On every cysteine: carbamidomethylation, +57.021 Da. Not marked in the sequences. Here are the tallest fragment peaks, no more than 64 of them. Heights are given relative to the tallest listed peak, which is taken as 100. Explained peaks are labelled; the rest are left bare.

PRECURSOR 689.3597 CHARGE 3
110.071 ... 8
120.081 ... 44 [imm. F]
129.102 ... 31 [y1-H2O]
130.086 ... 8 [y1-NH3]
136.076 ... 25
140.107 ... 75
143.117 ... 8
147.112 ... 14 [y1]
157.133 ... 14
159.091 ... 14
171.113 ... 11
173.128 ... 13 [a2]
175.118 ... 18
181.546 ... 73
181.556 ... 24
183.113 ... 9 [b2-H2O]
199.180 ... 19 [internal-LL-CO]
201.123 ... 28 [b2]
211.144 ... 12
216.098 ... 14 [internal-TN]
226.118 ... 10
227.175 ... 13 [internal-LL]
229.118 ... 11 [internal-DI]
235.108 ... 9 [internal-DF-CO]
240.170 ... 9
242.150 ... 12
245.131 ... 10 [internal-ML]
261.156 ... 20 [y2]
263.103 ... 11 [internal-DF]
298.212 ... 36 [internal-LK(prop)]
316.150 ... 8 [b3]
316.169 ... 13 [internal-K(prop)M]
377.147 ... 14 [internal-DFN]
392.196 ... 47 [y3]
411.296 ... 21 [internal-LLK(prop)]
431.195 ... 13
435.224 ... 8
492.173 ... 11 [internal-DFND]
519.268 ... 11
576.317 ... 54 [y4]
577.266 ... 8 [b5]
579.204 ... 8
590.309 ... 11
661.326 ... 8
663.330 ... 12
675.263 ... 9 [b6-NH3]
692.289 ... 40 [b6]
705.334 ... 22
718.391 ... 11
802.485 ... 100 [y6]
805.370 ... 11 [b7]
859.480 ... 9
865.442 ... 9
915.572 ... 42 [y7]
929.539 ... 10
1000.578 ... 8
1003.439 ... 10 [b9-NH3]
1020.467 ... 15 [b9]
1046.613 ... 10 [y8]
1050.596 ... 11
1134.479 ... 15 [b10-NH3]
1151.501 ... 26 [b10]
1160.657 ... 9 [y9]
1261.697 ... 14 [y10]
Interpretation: LSDFNDITNMLLLK(prop)MNK
Reliability: probable, 90%
Also possible: nothing close
Modifications: propionylation on K14
Molecular formula: C91H152N22O28S2
Theoretical neutral mass: 2065.0588 Da
Species: Homo sapiens
Measured neutral mass: 2065.057 Da
Order taken from the database: L1-S2, F4-N5

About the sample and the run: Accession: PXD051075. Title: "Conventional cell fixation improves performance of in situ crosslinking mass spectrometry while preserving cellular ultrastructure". The study covers Escherichia coli and Homo sapiens. The sample: strain: A549; material: cells; treatment: 4% formaldehyde fixation; dose: 1 mM labeling reagent; time: 30 min labeling; medium: Ham's F-12K with 10% FBS. The protease used was trypsin. The instrument was Orbitrap Eclipse, and the fragmentation method was HCD.